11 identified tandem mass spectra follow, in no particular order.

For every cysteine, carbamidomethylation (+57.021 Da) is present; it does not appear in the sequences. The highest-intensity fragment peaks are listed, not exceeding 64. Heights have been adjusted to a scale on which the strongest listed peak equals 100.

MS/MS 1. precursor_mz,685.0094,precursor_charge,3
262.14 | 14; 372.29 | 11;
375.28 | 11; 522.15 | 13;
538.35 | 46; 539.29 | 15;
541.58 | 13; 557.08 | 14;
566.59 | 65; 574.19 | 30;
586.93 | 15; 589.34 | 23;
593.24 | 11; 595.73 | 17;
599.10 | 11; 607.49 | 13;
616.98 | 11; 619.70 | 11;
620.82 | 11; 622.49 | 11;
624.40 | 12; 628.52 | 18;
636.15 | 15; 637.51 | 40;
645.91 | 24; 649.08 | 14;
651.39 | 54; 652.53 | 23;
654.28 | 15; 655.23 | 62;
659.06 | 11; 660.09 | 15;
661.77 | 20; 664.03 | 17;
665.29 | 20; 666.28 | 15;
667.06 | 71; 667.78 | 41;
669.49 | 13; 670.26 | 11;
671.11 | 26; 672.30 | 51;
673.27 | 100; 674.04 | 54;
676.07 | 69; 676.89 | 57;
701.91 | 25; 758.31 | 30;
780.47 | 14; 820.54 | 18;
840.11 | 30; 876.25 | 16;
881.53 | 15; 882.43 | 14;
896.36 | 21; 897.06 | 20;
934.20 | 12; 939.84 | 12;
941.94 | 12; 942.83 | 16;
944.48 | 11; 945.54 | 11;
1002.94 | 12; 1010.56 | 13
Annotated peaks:
262.14  y2 +SR
375.28  y3 +I
538.35  y4 +Y
651.39  y5 +L
780.47  y6 +E
881.53  y7 +T
1010.56  y8 +E
820.54  y14 2+
941.94  y16 2+ +NE
944.48  b9
522.15  b10 2+ +V
586.93  b11 2+ +E
637.51  b12 2+ +T
701.91  b13 2+ +E
758.31  b14 2+ +L
840.11  b15 2+ +Y
896.36  b16 2+ +I
628.52  b12-H2O 2+ or y16 3+
539.29  y4 iso1
652.53  y5 iso1
Likeliest peptide: VANEGSKEEVETELYISR
Reliability: confident
Mass error: +2.6 ppm
Cleavages seen: 10 of 17

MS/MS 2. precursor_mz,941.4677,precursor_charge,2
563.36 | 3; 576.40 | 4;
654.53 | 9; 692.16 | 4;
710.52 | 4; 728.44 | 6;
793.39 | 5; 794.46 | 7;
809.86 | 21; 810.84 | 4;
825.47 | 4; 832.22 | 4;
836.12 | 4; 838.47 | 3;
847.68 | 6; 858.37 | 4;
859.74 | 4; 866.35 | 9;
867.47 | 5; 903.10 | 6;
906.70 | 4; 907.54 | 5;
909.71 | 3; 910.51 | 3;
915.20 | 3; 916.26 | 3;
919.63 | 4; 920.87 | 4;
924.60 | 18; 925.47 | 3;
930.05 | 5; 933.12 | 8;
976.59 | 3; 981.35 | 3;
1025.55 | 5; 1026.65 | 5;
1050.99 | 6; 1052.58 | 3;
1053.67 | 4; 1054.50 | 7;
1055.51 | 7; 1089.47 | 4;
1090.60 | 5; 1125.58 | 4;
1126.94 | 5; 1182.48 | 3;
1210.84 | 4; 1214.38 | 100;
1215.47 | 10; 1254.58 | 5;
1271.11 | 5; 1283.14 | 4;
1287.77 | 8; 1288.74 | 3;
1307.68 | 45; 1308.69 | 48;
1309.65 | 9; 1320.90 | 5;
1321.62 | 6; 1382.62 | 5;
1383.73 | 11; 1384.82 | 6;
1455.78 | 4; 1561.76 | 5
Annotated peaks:
793.39  y7
1053.67  y9 +FL
1382.62  y12 +EEA
976.59  b9
1089.47  b10 +L
1321.62  b12 +TM
Likeliest peptide: NATNVEEAFLTMATEIK
Reliability: probable
Mass error: +1.0 ppm
Cleavages seen: 5 of 16

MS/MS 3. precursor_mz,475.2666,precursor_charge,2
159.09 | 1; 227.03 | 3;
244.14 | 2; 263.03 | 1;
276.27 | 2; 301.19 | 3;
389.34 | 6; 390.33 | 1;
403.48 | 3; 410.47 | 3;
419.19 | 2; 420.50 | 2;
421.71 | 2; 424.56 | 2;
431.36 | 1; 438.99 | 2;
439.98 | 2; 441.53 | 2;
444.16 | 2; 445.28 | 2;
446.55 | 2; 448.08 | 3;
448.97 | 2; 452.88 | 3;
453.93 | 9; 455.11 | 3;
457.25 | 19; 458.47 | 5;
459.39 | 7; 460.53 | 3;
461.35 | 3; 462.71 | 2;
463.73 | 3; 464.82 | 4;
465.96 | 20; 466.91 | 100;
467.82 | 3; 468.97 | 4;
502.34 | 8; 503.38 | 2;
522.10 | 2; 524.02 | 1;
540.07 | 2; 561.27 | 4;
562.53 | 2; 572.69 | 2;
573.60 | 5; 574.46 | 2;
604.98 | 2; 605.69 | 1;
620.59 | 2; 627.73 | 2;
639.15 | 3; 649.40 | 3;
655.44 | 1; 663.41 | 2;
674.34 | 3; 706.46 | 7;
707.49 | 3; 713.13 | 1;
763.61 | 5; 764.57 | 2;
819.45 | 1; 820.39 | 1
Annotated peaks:
276.27  y2 +TR
389.34  y3 +I
502.34  y4 +L
649.40  y5 +F
706.46  y6 +G
763.61  y7 +G
301.19  b3 +WGG
561.27  b5 +FL
674.34  b6 +I
465.96  prec-H2O 2+
390.33  y3 iso1
503.38  y4 iso1
707.49  y6 iso1
764.57  y7 iso1
Likeliest peptide: WGGFLITR
Reliability: confident
Mass error: +0.5 ppm
Cleavages seen: 6 of 7

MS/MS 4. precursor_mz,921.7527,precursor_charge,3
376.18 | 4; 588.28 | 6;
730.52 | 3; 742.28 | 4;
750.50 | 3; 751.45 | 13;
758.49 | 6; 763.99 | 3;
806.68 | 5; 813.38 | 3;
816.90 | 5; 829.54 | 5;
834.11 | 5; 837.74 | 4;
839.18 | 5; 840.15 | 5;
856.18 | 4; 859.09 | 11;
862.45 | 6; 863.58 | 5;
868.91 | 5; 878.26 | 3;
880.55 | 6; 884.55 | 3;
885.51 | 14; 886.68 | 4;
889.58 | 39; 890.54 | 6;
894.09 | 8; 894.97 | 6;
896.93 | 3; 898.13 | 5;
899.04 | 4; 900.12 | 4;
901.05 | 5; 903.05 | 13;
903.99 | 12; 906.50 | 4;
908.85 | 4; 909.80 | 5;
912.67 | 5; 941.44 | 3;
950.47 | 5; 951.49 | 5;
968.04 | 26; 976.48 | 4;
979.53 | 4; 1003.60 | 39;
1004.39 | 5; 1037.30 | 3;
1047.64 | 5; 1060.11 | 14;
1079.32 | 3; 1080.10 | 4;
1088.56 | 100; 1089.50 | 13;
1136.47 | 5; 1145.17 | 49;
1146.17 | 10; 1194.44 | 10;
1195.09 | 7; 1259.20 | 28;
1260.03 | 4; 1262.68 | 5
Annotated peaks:
906.50  y7
751.45  y13 2+
859.09  y15 2+ +SQ
968.04  y17 2+ +M[Oxidation]A
1003.60  y18 2+ +A
1060.11  y19 2+ +L
1088.56  y20 2+ +G
1145.17  y21 2+ +L
1194.44  y22 2+ +V
1259.20  y23 2+ +E
376.18  b3 +VFE
588.28  b5 +VL
758.49  b7 +GL
829.54  b8 +A
976.48  b9 +M[Oxidation]
1047.64  b10 +A
1262.68  b12 +SQ
894.09  b17 2+
Likeliest peptide: VFEVLGLAM[Oxidation]ASQGDHQSANEEEEEK
Reliability: confident
Mass error: +0.8 ppm
Cleavages seen: 12 of 24

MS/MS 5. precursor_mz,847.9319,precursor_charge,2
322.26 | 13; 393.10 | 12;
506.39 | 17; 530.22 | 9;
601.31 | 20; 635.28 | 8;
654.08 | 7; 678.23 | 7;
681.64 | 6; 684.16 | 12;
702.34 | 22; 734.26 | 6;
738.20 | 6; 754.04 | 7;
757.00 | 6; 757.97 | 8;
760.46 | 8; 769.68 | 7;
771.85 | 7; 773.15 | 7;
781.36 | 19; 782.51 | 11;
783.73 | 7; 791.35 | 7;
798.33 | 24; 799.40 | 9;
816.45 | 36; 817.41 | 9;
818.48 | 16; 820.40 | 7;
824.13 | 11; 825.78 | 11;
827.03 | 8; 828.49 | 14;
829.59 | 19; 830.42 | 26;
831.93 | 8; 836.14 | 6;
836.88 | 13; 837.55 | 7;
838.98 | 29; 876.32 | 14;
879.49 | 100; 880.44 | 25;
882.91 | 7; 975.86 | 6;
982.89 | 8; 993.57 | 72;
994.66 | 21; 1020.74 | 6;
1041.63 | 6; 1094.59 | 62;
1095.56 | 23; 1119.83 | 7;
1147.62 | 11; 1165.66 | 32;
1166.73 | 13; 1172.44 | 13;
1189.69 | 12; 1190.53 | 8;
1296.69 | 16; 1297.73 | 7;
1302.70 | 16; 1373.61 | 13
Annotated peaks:
322.26  y2 +FR
506.39  y4 +LA
635.28  y5 +E
782.51  y6 +F
879.49  y7 +P
993.57  y8 +N
1094.59  y9 +T
1165.66  y10 +A
1296.69  y11 +M
530.22  b5
601.31  b6 +A
702.34  b7 +T
816.45  b8 +N
1189.69  b11 +PFE
1302.70  b12 +L
1373.61  b13 +A
1147.62  y10-H2O
838.98  prec-H2O 2+
817.41  b8 iso1
880.44  y7 iso1
994.66  y8 iso1
1095.56  y9 iso1
1166.73  y10 iso1
1190.53  b11 iso1
1297.73  y11 iso1
Likeliest peptide: GVIEMATNPFELAFR
Reliability: confident
Mass error: -0.3 ppm
Cleavages seen: 10 of 14

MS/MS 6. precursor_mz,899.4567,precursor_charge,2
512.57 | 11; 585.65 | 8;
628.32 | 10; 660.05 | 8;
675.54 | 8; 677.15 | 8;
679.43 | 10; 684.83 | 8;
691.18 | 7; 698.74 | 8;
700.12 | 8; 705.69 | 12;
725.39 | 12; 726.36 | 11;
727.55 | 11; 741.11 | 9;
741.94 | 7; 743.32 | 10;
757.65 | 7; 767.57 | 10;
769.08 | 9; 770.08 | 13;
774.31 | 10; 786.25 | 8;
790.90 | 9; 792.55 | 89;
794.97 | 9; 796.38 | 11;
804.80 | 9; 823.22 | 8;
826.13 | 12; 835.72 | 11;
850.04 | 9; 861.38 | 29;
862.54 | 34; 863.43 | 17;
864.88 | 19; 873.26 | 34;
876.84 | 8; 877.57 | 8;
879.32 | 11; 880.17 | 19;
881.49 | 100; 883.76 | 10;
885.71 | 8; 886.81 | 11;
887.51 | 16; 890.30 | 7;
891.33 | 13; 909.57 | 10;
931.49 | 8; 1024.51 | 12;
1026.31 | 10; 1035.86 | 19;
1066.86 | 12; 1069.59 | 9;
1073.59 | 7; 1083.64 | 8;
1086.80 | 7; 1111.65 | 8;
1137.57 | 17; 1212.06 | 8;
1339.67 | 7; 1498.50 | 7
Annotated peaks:
796.38  y7
1024.51  y9 +VE
1137.57  y10 +L
1339.67  y12 +SD
792.55  y14 2+ +PF
850.04  y15 2+ +D
774.31  b7
873.26  b8 +V
890.30  prec-H2O 2+
Likeliest peptide: VDPFSDLVENFAFLGK
Reliability: probable
Mass error: +0.2 ppm
Cleavages seen: 7 of 15

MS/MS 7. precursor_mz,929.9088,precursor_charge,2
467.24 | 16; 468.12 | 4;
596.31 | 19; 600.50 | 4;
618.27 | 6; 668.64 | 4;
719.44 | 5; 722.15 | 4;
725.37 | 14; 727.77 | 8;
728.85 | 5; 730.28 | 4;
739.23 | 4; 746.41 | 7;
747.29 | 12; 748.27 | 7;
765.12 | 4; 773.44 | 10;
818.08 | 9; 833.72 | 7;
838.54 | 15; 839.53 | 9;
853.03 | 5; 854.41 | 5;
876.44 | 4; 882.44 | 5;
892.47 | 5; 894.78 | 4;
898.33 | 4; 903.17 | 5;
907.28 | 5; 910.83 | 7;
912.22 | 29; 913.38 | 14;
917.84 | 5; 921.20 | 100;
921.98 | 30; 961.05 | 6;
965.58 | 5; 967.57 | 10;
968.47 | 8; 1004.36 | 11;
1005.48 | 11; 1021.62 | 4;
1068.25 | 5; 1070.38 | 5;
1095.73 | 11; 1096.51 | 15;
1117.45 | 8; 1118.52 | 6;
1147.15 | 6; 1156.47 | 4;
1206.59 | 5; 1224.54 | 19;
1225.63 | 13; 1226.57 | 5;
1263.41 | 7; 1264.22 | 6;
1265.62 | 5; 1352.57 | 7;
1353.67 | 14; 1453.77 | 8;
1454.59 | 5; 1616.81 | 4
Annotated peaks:
467.24  y3 +YER
596.31  y4 +E
725.37  y5 +E
838.54  y6 +L
967.57  y7 +E
1095.73  y8 +Q
1224.54  y9 +E
1352.57  y10 +Q
1453.77  y11 +T
1616.81  y12 +Y
892.47  b7
1021.62  b8 +E
1263.41  b10 +LE
1206.59  y9-H2O
618.27  b5-NH3
746.41  b6-H2O
747.29  b6-NH3
1004.36  b8-NH3
1117.45  b9-NH3
921.20  prec-H2O 2+
468.12  y3 iso1
748.27  b6-NH3 iso1
839.53  y6 iso1
1118.52  b9-NH3 iso1
1225.63  y9 iso1
1264.22  b10 iso1
1454.59  y11 iso1
Likeliest peptide: QNYTQEQELEEYER
Reliability: confident
Mass error: +0.7 ppm
Cleavages seen: 10 of 13

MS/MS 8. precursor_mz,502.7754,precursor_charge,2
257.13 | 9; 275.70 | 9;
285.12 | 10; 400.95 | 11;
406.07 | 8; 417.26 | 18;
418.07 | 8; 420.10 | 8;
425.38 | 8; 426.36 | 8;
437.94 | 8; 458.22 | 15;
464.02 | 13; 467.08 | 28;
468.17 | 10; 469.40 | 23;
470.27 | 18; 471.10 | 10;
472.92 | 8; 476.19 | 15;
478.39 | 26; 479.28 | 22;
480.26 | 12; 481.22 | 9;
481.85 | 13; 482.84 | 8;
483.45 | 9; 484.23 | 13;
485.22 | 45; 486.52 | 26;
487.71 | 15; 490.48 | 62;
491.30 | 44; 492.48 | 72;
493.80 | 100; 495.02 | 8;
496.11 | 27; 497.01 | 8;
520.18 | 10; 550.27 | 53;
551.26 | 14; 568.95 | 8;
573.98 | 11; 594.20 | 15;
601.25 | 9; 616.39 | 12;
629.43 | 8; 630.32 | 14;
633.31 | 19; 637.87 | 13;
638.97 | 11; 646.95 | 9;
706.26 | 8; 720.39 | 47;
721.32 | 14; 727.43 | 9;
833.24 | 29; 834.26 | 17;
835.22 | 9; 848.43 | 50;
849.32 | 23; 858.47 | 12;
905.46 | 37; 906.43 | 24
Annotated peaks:
520.18  y4
633.31  y5 +I
720.39  y6 +S
848.43  y8 +GA
905.46  y9 +G
285.12  b4
485.22  b6 +SI
727.43  b8 +EL
858.47  b9 +M
257.13  a4
493.80  prec-H2O 2+
721.32  y6 iso1
849.32  y8 iso1
906.43  y9 iso1
Likeliest peptide: VGGASIELMK
Reliability: confident
Mass error: -1.0 ppm
Cleavages seen: 7 of 9

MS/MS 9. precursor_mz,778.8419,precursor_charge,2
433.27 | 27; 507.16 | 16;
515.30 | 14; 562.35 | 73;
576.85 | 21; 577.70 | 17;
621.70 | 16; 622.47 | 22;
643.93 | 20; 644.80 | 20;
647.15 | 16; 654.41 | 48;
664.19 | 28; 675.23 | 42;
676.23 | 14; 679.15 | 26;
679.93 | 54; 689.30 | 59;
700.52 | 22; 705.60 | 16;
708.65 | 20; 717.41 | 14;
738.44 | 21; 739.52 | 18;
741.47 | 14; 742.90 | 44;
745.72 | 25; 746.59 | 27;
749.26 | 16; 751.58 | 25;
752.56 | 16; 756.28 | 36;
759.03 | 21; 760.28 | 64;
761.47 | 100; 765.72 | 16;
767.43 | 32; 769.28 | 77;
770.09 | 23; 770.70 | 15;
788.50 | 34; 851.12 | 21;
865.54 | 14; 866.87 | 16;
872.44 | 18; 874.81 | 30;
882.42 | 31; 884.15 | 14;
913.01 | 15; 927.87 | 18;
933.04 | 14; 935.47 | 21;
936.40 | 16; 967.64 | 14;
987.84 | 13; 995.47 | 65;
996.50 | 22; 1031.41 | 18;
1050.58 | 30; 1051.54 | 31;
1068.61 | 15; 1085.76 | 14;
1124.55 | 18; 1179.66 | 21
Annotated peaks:
433.27  y3 +EER
562.35  y4 +E
788.50  y6 +LI
935.47  y7 +F
1050.58  y8 +D
1179.66  y9 +E
507.16  b4
769.28  b6 +DF
882.42  b7 +L
995.47  b8 +I
1124.55  b9 +E
996.50  b8 iso1
Likeliest peptide: DDFEDFLIEEER
Reliability: confident
Mass error: +0.9 ppm
Cleavages seen: 7 of 11

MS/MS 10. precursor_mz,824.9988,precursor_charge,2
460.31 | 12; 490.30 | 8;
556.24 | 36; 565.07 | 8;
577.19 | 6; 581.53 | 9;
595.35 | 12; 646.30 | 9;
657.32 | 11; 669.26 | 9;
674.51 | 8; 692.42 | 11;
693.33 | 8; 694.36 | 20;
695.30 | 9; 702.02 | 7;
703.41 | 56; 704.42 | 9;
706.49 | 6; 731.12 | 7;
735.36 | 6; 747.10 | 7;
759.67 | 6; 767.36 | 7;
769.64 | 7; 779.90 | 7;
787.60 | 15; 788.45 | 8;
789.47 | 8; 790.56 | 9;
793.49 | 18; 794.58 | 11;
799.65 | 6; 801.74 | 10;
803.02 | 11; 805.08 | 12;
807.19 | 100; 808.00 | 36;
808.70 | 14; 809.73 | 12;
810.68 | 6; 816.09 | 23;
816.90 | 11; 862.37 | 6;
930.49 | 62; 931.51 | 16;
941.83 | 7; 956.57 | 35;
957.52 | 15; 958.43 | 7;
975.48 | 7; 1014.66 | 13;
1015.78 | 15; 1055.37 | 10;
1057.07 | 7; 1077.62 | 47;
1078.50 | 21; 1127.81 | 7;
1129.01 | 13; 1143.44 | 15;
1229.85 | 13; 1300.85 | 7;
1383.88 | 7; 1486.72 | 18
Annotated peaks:
460.31  y4
674.51  y6 +TL
787.60  y7 +L
1014.66  y9 +NL
1127.81  y10 +L
862.37  b8
975.48  b9 +L
657.32  y6-NH3
769.64  y7-H2O
816.09  prec-H2O 2+
788.45  y7 iso1
Likeliest peptide: FTTATLNLLTLLVTK
Reliability: probable
Mass error: +1.2 ppm
Cleavages seen: 5 of 14

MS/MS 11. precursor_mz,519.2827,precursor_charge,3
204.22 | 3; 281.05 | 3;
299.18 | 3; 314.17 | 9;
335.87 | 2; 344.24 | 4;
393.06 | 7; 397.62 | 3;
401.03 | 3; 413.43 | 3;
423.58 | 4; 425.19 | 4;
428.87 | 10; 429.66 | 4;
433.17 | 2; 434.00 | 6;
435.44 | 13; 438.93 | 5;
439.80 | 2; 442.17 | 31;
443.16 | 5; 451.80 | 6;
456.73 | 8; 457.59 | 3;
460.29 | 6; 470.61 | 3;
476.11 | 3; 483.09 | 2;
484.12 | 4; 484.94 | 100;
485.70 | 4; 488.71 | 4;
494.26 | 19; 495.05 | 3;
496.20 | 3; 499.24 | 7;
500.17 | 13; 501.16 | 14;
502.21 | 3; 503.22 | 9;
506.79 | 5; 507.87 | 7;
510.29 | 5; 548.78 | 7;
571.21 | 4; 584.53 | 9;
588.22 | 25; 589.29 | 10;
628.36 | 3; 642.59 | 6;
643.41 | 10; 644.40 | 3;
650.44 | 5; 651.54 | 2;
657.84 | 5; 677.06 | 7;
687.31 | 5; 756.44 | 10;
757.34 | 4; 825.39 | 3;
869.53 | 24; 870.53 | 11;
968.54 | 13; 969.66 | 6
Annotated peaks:
204.22  y2 +QG
460.29  y5 +ANA
588.22  y7 +AG
687.31  y8 +V
314.17  b6 2+
756.44  b7 +E
869.53  b8 +I
435.44  b8 2+
968.54  b9 +V
484.94  b9 2+
584.53  b12 2+ +AGA
442.17  y5-H2O
499.24  y6-H2O
500.17  y6-NH3
589.29  y7 iso1
757.34  b7 iso1
870.53  b8 iso1
969.66  b9 iso1
Likeliest peptide: ITGEILEIVAGANAQG
Reliability: probable
Mass error: +0.6 ppm
Cleavages seen: 7 of 15

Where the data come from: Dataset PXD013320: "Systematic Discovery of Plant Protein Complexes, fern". The sample under study is from Ceratopteris richardii. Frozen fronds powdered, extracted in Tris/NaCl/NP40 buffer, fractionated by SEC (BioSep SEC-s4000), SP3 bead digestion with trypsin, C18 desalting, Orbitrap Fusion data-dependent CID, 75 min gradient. Digestion of the proteins employed trypsin. Note that the instrument was Orbitrap Fusion. Low-resolution MS/MS; allow 0.5 m/z on fragment masses.